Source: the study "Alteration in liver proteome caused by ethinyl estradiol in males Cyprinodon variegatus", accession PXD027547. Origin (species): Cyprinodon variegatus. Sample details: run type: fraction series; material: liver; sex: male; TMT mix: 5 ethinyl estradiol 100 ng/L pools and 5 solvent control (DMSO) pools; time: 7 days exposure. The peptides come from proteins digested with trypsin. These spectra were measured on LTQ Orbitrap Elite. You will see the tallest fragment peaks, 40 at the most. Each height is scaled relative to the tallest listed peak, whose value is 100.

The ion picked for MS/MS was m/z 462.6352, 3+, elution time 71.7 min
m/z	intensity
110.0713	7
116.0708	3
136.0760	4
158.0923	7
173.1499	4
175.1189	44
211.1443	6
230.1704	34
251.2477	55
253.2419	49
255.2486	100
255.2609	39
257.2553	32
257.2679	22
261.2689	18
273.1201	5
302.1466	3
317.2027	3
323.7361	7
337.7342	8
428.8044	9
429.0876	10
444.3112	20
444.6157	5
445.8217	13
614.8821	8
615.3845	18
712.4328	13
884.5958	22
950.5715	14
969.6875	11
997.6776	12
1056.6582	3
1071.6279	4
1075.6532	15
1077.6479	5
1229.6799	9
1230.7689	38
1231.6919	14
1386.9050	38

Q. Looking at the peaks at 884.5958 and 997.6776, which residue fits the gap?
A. Gap 113.0818: leucine or isoleucine (L/I), residue mass 113.0841.

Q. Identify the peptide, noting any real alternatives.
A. [+229.1629]-SK[+229.1629]PLLVDR
Probability correct: 0.99

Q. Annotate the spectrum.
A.
ion	m/z
y1-NH3	158.0923
y1	175.1189
intact tag	230.1704
y2-NH3	273.1201
b1	317.2027
b2 2+	337.7342
y5	615.3845
y6	712.4328
b4	884.5958
a5	969.6875
b5	997.6776

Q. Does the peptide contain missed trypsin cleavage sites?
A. Missed cleavages: none.